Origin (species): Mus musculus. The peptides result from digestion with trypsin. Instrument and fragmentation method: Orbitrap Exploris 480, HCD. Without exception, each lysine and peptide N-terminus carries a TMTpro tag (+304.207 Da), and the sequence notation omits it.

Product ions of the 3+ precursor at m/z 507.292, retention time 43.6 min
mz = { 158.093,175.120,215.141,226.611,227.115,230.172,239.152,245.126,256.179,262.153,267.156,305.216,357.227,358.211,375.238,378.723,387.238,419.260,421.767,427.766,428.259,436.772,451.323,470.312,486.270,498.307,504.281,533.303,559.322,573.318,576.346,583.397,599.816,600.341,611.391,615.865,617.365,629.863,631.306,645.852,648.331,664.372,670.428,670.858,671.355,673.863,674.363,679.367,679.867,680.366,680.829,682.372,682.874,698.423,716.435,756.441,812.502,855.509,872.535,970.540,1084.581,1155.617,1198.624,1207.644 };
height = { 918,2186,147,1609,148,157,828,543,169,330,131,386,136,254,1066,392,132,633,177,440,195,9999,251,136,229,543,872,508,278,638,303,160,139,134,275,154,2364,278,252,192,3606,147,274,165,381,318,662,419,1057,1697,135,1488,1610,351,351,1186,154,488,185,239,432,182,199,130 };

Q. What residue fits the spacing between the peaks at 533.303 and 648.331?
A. The two peaks differ by 115.028; this matches aspartate (D), residue mass 115.027.

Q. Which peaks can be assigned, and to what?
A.
- y1-NH3, 158.093
- y1, 175.120
- y2-NH3, 245.126
- VR internal, 256.179
- y2, 262.153
- whole tag, 305.216
- y3-H2O, 357.227
- y3-NH3, 358.211
- y3, 375.238
- y6-NH3^2+, 378.723
- y6^2+, 387.238
- b1, 419.260
- y7-H2O^2+, 427.766
- y7-NH3^2+, 428.259
- y7^2+, 436.772
- y4-H2O, 486.270
- VRLE internal, 498.307
- y4, 504.281
- b2, 533.303
- b7^2+, 573.318
- y5-NH3, 600.341
- y5, 617.365
- b8^2+, 629.863
- b3-NH3, 631.306
- b3, 648.331
- b9-H2O^2+, 664.372
- y6-NH3, 756.441
- y7-NH3, 855.509
- y7, 872.535
- y8-NH3, 970.540
- y9-NH3, 1084.581

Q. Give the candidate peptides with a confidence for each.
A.
1. NNDVRLELSR [99%]